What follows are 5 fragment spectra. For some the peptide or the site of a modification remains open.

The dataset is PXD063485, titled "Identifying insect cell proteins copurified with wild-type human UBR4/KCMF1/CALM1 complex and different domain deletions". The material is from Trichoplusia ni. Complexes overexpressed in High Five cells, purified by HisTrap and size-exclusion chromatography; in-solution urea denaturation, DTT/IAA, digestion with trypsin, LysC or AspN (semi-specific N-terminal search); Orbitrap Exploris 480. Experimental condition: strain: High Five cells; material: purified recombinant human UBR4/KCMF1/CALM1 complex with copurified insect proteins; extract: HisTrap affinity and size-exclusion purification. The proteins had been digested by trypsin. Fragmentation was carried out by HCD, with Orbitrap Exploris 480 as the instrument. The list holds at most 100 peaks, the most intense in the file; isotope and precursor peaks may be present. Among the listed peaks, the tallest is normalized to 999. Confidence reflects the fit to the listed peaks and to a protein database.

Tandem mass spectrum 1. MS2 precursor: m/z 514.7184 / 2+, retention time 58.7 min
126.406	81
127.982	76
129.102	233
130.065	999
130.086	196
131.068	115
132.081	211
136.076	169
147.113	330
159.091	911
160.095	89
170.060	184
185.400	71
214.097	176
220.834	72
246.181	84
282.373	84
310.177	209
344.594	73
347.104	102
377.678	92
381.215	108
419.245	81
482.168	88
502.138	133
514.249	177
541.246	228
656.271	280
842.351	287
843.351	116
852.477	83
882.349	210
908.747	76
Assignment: WWDC(+57.02)AYK - 0.99
Cleavages seen: 6 of 6
Peak annotations: [(147.113, "y1"), (310.177, "y2"), (381.215, "y3"), (541.246, "y4"), (656.271, "y5"), (842.351, "y6"), (129.102, "y1-H2O"), (130.086, "y1-NH3"), (347.104, "int DC(+57.02)A"), (136.076, "immonium Y"), (159.091, "immonium W"), (160.095, "immonium W M+1"), (843.351, "y6 M+1")]

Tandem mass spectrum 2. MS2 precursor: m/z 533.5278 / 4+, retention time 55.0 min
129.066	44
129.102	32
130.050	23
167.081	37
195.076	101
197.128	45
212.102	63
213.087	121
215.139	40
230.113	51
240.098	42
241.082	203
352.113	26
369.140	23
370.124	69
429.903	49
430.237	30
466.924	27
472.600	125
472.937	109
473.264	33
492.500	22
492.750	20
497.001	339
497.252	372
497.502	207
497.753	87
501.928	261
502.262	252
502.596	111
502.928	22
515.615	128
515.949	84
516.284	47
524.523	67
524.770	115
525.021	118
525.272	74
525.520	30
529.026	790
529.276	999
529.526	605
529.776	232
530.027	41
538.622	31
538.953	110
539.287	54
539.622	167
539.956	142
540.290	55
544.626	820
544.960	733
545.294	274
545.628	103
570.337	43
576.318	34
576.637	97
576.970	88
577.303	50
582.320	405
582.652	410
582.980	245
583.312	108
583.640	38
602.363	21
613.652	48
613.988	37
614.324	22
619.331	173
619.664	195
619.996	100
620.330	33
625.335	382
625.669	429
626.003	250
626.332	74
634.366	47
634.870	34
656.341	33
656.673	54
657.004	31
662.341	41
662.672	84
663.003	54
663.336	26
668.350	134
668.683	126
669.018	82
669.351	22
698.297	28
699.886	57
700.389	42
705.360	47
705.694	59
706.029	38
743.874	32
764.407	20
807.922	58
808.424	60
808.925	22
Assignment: QEELSEMQIRRELGERK - 0.99
Cleavages seen: 7 of 16
Peak annotations: [(602.363, "y5"), (472.600, "y11+++"), (515.615, "y12+++"), (544.626, "y13+++"), (582.320, "y14+++"), (625.335, "y15+++"), (668.350, "y16+++"), (129.102, "y1-H2O"), (570.337, "y9-NH3++"), (634.366, "y10-NH3++"), (699.886, "y11-NH3++"), (764.407, "y12-NH3++"), (807.922, "y13-NH3++"), (240.098, "b2-H2O"), (241.082, "b2-NH3"), (369.140, "b3-H2O"), (370.124, "b3-NH3"), (698.297, "b6-H2O"), (230.113, "a2"), (529.026, "precursor-H2O++++"), (529.276, "precursor-NH3++++"), (472.937, "y11+++ M+1"), (515.949, "y12+++ M+1"), (516.284, "y12+++ M+2"), (529.526, "precursor-NH3++++ M+1"), (529.776, "precursor-NH3++++ M+2"), (530.027, "precursor-NH3++++ M+3"), (544.960, "y13+++ M+1"), (545.294, "y13+++ M+2"), (545.628, "y13+++ M+3"), (582.652, "y14+++ M+1"), (625.669, "y15+++ M+1"), (626.003, "y15+++ M+2"), (626.332, "y15+++ M+3"), (634.870, "y10-NH3++ M+1"), (668.683, "y16+++ M+1"), (669.018, "y16+++ M+2"), (669.351, "y16+++ M+3"), (700.389, "y11-NH3++ M+1"), (808.424, "y13-NH3++ M+1"), (808.925, "y13-NH3++ M+2")]

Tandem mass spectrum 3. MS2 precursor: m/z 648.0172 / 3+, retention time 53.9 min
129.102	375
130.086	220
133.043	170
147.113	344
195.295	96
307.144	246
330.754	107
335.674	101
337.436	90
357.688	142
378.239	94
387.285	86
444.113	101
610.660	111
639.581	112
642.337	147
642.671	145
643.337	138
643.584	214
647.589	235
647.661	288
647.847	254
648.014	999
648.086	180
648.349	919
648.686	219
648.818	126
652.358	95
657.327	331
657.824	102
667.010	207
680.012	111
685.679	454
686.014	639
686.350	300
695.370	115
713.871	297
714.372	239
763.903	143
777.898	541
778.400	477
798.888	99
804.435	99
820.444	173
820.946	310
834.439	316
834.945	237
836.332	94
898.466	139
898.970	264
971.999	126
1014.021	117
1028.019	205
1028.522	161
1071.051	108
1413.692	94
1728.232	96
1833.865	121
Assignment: none found

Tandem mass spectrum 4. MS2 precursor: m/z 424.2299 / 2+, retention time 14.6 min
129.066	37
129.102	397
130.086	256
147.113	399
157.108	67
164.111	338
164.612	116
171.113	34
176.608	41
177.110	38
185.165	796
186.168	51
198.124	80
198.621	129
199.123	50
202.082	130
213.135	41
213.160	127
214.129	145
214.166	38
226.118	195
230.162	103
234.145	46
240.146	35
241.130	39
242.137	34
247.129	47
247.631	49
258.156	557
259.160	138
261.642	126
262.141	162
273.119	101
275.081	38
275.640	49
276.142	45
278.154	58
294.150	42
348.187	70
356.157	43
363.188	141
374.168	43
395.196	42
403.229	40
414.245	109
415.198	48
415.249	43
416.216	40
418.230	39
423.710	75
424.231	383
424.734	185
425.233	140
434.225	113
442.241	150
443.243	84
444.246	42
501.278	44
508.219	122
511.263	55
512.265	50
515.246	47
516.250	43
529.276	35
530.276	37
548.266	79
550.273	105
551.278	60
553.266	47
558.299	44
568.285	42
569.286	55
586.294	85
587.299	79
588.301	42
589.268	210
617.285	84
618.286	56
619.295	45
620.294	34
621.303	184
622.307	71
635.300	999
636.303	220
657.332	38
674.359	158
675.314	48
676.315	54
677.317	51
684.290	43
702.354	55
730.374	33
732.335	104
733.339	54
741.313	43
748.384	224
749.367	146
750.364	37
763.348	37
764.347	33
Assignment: VISNATDK - 0.99
Cleavages seen: 7 of 7
Peak annotations: [(147.113, "y1"), (262.141, "y2"), (363.188, "y3"), (434.225, "y4"), (548.266, "y5"), (635.300, "y6"), (748.384, "y7"), (213.160, "b2"), (129.102, "y1-H2O"), (130.086, "y1-NH3"), (416.216, "y4-H2O"), (617.285, "y6-H2O"), (730.374, "y7-H2O"), (185.165, "a2"), (424.231, "precursor++"), (273.119, "int SNA"), (374.168, "int SNAT"), (186.168, "a2 M+1"), (424.734, "precursor++ M+1"), (425.233, "precursor++ M+2"), (618.286, "y6-H2O M+1"), (619.295, "y6-H2O M+2"), (620.294, "y6-H2O M+3"), (636.303, "y6 M+1")]

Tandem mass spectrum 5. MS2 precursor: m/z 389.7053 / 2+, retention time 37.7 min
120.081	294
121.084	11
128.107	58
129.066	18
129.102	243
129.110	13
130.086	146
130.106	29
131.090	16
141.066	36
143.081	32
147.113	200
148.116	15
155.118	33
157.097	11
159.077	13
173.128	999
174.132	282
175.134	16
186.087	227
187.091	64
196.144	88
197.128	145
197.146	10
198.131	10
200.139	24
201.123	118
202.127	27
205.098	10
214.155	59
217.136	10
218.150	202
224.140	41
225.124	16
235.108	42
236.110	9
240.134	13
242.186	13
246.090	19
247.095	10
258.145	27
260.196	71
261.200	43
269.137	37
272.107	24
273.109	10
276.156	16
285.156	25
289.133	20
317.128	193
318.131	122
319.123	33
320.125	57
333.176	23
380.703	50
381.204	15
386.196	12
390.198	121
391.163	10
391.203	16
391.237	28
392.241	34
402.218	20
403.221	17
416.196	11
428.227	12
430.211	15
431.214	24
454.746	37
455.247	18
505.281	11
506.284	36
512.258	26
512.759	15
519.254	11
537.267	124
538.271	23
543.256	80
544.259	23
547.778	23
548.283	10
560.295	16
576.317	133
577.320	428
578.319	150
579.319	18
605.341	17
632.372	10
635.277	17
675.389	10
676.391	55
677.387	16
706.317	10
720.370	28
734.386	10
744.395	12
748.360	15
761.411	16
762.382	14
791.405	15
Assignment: not identified